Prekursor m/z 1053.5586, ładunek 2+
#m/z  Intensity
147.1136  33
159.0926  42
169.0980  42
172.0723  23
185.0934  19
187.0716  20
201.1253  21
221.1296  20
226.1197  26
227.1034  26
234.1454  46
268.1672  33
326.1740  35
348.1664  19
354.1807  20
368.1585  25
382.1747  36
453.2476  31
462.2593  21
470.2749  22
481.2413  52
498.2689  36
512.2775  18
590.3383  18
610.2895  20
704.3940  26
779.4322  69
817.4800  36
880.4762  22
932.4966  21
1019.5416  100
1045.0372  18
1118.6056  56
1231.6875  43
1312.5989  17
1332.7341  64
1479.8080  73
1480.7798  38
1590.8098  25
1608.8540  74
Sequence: GGIGNVEFTLVSDINKDISK
Posterior probability: 99%
Mods: none; Molecular formula: C92H152N24O32; Calculated mass: 2105.1004 Da; From protein: Thioredoxin peroxidase 2 (tpx2, Q9BKL4); Position in protein: 110-129; Taxon: Plasmodium falciparum; Neutral mass: 2105.103 Da
Explained peaks:
* 1019.5416 = y9
* 1608.8540 = y14
* 1479.8080 = y13
* 1332.7341 = y12
* 1118.6056 = y10
* 481.2413 = b6-NH3
* 234.1454 = y2
* 1231.6875 = y11
* 382.1747 = b5-NH3
* 817.4800 = y7
* 498.2689 = b6
* 147.1136 = y1
* 704.3940 = y6
* 172.0723 = int. GN
* 470.2749 = a6
* 201.1253 = int. IS
* 932.4966 = y8
* 462.2593 = y4
* 610.2895 = b7-NH3
* 1045.0372 = prec-NH3^2

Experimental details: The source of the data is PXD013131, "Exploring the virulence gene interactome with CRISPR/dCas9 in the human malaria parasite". Species of origin: Plasmodium falciparum 3D7. The study identifies proteins associated with var virulence gene regulatory elements in Plasmodium falciparum by targeting a tagged, catalytically inactive Cas9 to var promoters or introns, cross-linking, and immunoprecipitating chromatin for label-free proteomics. A non-targeted dCas9 strain served as background control, with replicate immunoprecipitations per strain. The sample: strain: 3D7. The protease here was trypsin. Fragmentation: HCD; instrument: Q Exactive HF-X.